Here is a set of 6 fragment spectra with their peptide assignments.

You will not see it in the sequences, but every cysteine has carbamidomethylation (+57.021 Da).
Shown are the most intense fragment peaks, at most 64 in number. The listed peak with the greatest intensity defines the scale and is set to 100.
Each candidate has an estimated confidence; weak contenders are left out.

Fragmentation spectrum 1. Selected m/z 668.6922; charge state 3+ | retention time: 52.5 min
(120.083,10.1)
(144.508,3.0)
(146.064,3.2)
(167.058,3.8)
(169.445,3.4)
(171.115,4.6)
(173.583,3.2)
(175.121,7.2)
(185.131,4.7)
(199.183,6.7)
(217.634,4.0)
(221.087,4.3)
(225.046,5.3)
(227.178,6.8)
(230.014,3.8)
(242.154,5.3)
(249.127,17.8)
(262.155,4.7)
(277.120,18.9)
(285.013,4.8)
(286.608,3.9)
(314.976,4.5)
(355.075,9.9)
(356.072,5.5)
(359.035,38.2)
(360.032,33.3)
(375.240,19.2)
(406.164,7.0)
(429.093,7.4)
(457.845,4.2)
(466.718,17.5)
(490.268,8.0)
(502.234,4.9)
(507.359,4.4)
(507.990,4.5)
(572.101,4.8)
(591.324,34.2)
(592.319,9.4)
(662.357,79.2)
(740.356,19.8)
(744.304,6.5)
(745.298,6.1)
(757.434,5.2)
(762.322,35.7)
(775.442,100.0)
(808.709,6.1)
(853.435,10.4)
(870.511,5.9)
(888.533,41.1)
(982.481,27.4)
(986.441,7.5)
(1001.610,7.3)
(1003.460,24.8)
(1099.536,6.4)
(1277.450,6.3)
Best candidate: QQM[Oxidation]ETQIGALILATDISR 90%
Mass error: +9.5 ppm
Source protein: High affinity 3',5'-cyclic-AMP phosphodiesterase 7A (PDE7A, Q13946)
Annotated peaks: 175.12: y1 | 262.16: y2 | 375.24: y3 | 490.27: y4 | 662.36: y6 | 775.44: y7 | 888.53: y8 | 1001.61: y9 | 762.32: b6 | 1003.46: b9 | 757.43: y7-H2O | 870.51: y8-H2O | 744.30: b6-H2O | 745.30: b6-NH3 | 986.44: b9-NH3 | 171.12: int. IG | 185.13: int. AL | 199.18: int. LI-CO | 227.18: int. LI | 242.15: int. QI

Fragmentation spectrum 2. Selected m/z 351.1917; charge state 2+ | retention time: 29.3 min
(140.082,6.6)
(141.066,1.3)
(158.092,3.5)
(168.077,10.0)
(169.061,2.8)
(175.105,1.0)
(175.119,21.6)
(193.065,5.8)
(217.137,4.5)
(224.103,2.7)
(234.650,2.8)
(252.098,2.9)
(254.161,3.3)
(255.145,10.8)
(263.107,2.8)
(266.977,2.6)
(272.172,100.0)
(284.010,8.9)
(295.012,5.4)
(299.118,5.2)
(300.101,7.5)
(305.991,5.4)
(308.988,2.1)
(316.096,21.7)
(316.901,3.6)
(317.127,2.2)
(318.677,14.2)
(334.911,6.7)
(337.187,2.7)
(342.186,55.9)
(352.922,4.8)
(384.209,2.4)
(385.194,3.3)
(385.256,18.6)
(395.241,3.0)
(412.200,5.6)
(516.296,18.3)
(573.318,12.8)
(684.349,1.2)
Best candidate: QGMIPR 99%
Mass error: -0.3 ppm
Source protein: Sperm-associated microtubule inner protein 10 (SPMIP10, Q6ZNM6)
Annotated peaks: 175.12: y1 | 272.17: y2 | 385.26: y3 | 516.30: y4 | 573.32: y5 | 317.13: b3 | 254.16: y2-H2O | 255.15: y2-NH3 | 168.08: b2-H2O | 169.06: b2-NH3 | 299.12: b3-H2O | 300.10: b3-NH3 | 412.20: b4-H2O | 158.09: a2 | 342.19: precursor-H2O^2+

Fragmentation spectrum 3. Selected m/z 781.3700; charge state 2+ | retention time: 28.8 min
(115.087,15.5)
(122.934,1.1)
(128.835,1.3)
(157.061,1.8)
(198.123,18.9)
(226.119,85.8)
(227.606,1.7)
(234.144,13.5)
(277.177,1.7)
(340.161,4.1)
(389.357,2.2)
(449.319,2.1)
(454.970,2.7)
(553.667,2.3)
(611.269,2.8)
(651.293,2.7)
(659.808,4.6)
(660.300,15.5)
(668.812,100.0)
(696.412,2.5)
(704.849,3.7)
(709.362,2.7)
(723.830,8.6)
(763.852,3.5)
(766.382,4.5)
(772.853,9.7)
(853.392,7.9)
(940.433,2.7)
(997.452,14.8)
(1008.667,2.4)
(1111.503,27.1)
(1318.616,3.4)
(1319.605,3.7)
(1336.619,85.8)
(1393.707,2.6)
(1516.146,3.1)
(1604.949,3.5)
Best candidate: PQPQNGSSGMGSTVSK 90%
Mass error: +3.3 ppm
Source protein: Replication protein A 70 kDa DNA-binding subunit (RPA1, P27694)
Annotated peaks: 234.14: y2 | 709.36: y7 | 766.38: y8 | 940.43: y10 | 997.45: y11 | 1111.50: y12 | 1336.62: y14 | 668.81: y14^2+ | 226.12: b2 | 853.39: b9 | 611.27: y13-H2O^2+ | 1318.62: y14-H2O | 1319.61: y14-NH3 | 659.81: y14-H2O^2+ | 660.30: y14-NH3^2+ | 723.83: y15-H2O^2+ | 198.12: a2 | 772.85: precursor-NH3^2+ | 340.16: int. PQN

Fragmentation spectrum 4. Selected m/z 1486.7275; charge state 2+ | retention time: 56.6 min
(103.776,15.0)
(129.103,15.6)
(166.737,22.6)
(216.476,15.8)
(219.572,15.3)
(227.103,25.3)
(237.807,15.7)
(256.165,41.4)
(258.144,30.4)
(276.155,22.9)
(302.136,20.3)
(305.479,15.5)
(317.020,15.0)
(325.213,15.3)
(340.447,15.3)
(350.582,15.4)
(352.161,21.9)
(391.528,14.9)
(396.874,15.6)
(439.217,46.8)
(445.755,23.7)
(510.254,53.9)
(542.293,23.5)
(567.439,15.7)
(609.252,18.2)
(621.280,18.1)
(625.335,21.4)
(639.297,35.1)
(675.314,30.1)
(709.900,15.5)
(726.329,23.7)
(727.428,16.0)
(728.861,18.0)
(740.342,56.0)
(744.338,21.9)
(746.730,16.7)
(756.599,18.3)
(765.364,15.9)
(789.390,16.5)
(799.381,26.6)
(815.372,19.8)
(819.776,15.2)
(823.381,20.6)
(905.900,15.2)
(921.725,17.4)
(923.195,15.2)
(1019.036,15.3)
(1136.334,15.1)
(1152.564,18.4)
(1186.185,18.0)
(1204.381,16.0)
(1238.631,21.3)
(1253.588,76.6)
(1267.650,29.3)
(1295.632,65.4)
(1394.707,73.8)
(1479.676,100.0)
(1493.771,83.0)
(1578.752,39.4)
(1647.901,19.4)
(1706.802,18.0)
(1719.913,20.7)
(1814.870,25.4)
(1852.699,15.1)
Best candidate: [Carbamyl]-AALAGGTTMIIDHVVPEPESSLTEAYEK 90%
Mass error: -2.7 ppm
Source protein: Dihydropyrimidinase-related protein 3 (DPYSL3, Q14195)
Annotated peaks: 276.16: y2 | 439.22: y3 | 510.25: y4 | 639.30: y5 | 740.34: y6 | 1253.59: y11 | 1479.68: y13 | 1578.75: y14 | 1814.87: y16 | 1295.63: b13 | 1394.71: b14 | 1493.77: b15 | 129.10: y1-H2O | 258.14: y2-H2O | 621.28: y5-H2O | 799.38: b9-H2O | 227.10: int. PE | 256.17: int. ALA | 302.14: int. TEA | 352.16: int. DHV

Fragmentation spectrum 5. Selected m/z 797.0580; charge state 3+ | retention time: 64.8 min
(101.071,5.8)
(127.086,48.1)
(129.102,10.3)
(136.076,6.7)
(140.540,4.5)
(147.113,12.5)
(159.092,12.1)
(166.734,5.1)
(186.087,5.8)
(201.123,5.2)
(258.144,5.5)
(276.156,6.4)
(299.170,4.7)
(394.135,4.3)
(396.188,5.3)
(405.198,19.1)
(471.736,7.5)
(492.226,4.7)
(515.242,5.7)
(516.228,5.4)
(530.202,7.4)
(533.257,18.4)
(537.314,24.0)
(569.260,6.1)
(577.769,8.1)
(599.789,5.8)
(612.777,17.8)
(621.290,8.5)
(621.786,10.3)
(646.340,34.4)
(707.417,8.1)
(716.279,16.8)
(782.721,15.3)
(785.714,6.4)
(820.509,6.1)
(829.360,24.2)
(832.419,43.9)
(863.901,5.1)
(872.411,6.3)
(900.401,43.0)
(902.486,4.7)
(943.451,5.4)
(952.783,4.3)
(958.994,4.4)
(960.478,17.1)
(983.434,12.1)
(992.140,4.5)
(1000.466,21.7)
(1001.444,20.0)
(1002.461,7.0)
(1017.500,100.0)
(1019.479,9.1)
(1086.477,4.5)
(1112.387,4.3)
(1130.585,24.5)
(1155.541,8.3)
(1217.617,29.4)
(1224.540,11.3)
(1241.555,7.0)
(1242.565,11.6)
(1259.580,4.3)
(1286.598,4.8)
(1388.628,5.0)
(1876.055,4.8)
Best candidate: DYNHWLATK[Carbamyl]SLGQWLQEEK 99%
Mass error: +1.0 ppm
Source protein: Carbamoyl-phosphate synthase [ammonia], mitochondrial (CPS1, P31327)
Annotated peaks: 147.11: y1 | 276.16: y2 | 405.20: y3 | 533.26: y4 | 646.34: y5 | 832.42: y6 | 960.48: y7 | 1017.50: y8 | 1130.59: y9 | 1217.62: y10 | 530.20: b4 | 716.28: b5 | 829.36: b6 | 900.40: b7 | 1001.44: b8 | 1259.58: b10 | 872.41: b14^2+ | 129.10: y1-H2O | 258.14: y2-H2O | 515.24: y4-H2O | 516.23: y4-NH3 | 943.45: y7-NH3 | 471.74: y7-H2O^2+ | 1000.47: y8-NH3 | 983.43: b8-H2O | 492.23: b8-H2O^2+ | 577.77: b9-H2O^2+ | 1242.57: b10-NH3 | 621.29: b10-H2O^2+ | 621.79: b10-NH3^2+ | 863.90: b14-NH3^2+ | 186.09: int. GQ | 201.12: int. SL | 299.17: int. LGQ | 101.07: imm Q | 136.08: imm Y | 159.09: imm W

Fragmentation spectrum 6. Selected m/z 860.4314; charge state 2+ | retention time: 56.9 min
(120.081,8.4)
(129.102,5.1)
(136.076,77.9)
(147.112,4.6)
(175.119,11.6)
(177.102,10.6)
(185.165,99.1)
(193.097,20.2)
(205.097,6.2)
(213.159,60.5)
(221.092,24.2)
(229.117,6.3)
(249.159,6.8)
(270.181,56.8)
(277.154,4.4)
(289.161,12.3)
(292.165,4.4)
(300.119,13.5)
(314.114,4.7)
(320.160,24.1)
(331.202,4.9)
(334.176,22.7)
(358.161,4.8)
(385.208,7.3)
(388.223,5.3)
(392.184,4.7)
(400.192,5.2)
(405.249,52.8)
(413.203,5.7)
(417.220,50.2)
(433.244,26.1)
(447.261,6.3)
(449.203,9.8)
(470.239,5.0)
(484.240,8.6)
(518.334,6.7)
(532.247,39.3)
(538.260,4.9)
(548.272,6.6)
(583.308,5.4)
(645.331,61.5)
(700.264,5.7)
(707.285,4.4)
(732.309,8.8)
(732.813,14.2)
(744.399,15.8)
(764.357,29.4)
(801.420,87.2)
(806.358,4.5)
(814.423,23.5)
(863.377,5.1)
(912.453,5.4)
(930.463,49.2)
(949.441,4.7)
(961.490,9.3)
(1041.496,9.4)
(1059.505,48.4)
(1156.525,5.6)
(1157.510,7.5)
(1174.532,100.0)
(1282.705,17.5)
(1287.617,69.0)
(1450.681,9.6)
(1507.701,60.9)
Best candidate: IVGYLN[Deamidated]EEGVLDQNR 99%
Mass error: +0.4 ppm
Source protein: Lactoperoxidase (LPO, P22079)
Annotated peaks: 175.12: y1 | 289.16: y2 | 417.22: y3 | 532.25: y4 | 645.33: y5 | 744.40: y6 | 801.42: y7 | 930.46: y8 | 1059.51: y9 | 1174.53: y10 | 1287.62: y11 | 1450.68: y12 | 1507.70: y13 | 213.16: b2 | 270.18: b3 | 433.24: b4 | 400.19: y3-NH3 | 912.45: y8-H2O | 1041.50: y9-H2O | 1156.53: y10-H2O | 1157.51: y10-NH3 | 185.17: a2 | 405.25: a4 | 193.10: int. GY-CO | 221.09: int. GY | 229.12: int. LN[Deamidated] | 249.16: int. YL-CO | 277.15: int. YL | 320.16: int. VGY | 334.18: int. GYL | 358.16: int. LN[Deamidated]E | 385.21: int. GVLD | 392.18: int. YLN[Deamidated] | 449.20: int. GYLN[Deamidated] | 136.08: imm Y

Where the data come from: The origin of the sample is Homo sapiens. Protein cleavage by trypsin. Precursors were fragmented using HCD.